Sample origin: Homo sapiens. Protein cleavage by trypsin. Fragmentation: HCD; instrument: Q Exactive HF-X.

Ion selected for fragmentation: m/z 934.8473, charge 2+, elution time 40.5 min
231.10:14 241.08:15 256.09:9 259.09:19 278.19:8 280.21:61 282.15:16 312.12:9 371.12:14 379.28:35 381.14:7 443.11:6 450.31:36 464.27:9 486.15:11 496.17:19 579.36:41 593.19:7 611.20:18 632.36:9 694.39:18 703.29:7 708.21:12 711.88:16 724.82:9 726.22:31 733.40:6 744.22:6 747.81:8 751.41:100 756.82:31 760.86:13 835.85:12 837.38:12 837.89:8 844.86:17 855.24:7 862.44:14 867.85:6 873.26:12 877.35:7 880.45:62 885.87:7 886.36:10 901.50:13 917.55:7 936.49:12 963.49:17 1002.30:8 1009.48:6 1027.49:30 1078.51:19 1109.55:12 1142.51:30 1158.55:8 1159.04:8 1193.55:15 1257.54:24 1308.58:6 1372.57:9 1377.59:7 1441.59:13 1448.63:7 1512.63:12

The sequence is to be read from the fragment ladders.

From precursor m/z 934.8473 and charge 2+, the neutral mass comes to 1867.680 Da.

y-ion series, C-terminus onward, starting at 19.018 (water plus a proton):
y? 280.21: +261.19 = an open gap
y? 379.28: +99.07 = V
y? 450.31: +71.03 = A
y? 579.36: +129.05 = E
y? 694.39: +115.03 = D
y? 751.41: +57.02 = G
y? 880.45: +129.04 = E
y? 1027.49: +147.04 = M(+15.99)
y? 1142.51: +115.02 = D
y? 1257.54: +115.03 = D
y? 1372.57: +115.03 = D
From the last y ion to the whole peptide (MH+): 496.12 = an open gap

So far the sequence reads [496.12]DDDM(ox)EGDEAV[261.19], with masses in place of the unread parts.

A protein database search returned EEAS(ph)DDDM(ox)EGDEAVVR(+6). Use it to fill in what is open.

EEAS(ph) weighs 496.121, for the gap of 496.12.
VR(+6) weighs 261.190, for the gap of 261.19.
Calculated mass 1867.676 Da; observed 1867.680 Da.

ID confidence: 99%
Fragment ions:
| m/z | ion |
|---|---|
| 280.21 | y2 |
| 379.28 | y3 |
| 450.31 | y4 |
| 579.36 | y5 |
| 694.39 | y6 |
| 751.41 | y7 |
| 880.45 | y8 |
| 1027.49 | y9 |
| 1142.51 | y10 |
| 1257.54 | y11 |
| 1372.57 | y12 |
| 259.09 | b2 |
| 733.40 | y7-H2O |
| 862.44 | y8-H2O |
| 963.49 | y9-CH4SO |
| 1009.48 | y9-H2O |
| 1078.51 | y10-CH4SO |
| 1441.59 | y13-H3PO4 |
| 1512.63 | y14-H3PO4 |
| 756.82 | y14-H3PO4 2+ |
| 241.08 | b2-H2O |
| 312.12 | b3-H2O |
| 231.10 | a2 |
| 885.87 | parent-H3PO4 2+ |
| 886.36 | parent-H3PO4 2+ isotope |